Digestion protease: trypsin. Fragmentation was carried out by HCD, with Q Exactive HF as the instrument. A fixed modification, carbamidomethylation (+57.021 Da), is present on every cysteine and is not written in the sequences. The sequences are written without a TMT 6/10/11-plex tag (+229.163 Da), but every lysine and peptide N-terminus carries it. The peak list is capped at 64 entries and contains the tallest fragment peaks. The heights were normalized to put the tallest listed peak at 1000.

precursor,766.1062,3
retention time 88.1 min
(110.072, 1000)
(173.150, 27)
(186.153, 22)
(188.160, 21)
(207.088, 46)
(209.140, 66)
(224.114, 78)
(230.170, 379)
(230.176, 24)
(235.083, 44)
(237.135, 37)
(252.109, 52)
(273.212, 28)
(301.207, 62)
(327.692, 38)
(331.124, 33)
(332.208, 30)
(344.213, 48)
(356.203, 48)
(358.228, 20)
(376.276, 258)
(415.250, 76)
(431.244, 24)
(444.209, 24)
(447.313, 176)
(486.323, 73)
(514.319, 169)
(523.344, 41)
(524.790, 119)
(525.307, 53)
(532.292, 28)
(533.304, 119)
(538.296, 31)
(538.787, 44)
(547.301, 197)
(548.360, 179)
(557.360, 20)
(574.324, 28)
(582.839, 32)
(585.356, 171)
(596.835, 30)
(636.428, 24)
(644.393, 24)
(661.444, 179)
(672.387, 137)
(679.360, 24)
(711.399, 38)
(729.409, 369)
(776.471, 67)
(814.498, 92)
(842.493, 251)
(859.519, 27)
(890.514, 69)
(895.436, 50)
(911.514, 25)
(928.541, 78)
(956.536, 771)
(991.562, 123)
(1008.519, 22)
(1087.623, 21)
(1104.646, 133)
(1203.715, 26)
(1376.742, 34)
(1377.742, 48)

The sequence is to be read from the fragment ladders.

For precursor m/z 766.1062 and charge 3+: neutral mass 2295.297 Da.

y series | from C-terminus | start H2O + H+ (19.018):
y1 376.276: +357.258 = K(+229.16)
y2 447.313: +71.037 = A
y3 548.360: +101.047 = T
y4 661.444: +113.084 = L/I
y5 776.471: +115.027 = D
y6 890.514: +114.043 = N
y7 991.562: +101.048 = T
y8 1104.646: +113.084 = L/I
y9 1203.715: +99.069 = V
Mass difference, last y ion to MH+: 1092.59 = residues not identified by this step

b series, N-terminal end first, starting from the mass of a proton (1.007):
b1 301.207: +300.200 = A with the terminal +229.16
b2 358.228: +57.021 = G
b3 415.250: +57.022 = G
b4 514.319: +99.069 = V
b5 585.356: +71.037 = A
b6 672.387: +87.031 = S
b7 729.409: +57.022 = G
b8 842.493: +113.084 = L/I
b9 956.536: +114.043 = N

Between the cleavages of b 956.536 and y 1203.715, by the precursor mass: 137.06 = H

The matching sequence is AGGVASGLNHVLTNDLTAK, which has a calculated mass of 2295.295 Da. The mass differences alone cannot distinguish L from I.

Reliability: confident
Fragment assignments: 376.276 [y1 +K], 447.313 [y2 +A], 548.360 [y3 +T], 661.444 [y4 +L], 776.471 [y5 +D], 890.514 [y6 +N], 991.562 [y7 +T], 1104.646 [y8 +L], 1203.715 [y9 +V], 301.207 [b1 +A], 358.228 [b2 +G], 415.250 [b3 +G], 514.319 [b4 +V], 585.356 [b5 +A], 672.387 [b6 +S], 729.409 [b7 +G], 842.493 [b8 +L], 956.536 [b9 +N], 547.301 [b10^2+ +H], 596.835 [b11^2+ +V], 1087.623 [y8-17], 711.399 [b7-18], 538.296 [b10-18^2+], 538.787 [b10-17^2+], 273.212 [a1], 486.323 [a4], 557.360 [a5], 644.393 [a6], 814.498 [a8], 928.541 [a9], 209.140 [internal-HV-28], 224.114 [internal-NH-28], 237.135 [internal-HV], 252.109 [internal-NH], 331.124 [internal-TND], 444.209 [internal-LTND], 110.072 [immonium H], 230.170 [whole tag]
Likely also present: NSTFSEIFK, charge 2, m/z 765.93; its peaks: 431.244 [b2], 523.344 [y2], 532.292 [b3], 636.428 [y3], 679.360 [b4], 895.436 [b6], 1008.519 [b7]